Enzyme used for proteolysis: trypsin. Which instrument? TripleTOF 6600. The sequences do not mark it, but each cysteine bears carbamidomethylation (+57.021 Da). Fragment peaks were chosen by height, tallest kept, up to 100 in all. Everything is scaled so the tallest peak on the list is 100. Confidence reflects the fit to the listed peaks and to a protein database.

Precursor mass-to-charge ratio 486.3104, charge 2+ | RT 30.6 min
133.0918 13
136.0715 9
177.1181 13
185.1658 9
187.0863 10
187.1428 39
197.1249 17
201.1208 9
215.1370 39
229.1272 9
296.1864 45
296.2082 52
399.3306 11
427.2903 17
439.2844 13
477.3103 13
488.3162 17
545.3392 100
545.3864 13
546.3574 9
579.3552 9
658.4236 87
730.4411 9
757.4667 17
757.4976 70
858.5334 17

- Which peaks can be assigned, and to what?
  - 488.32: y4
- 545.34: y5
- 658.42: y6
- 757.50: y7
- 858.53: y8
- 215.14: b2
- 427.29: b4
- 197.12: b2-H2O
- 187.14: a2
- 477.31: precursor-H2O++
- 201.12: internal-TV

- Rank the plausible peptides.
  LTVIGLISR, probability 90%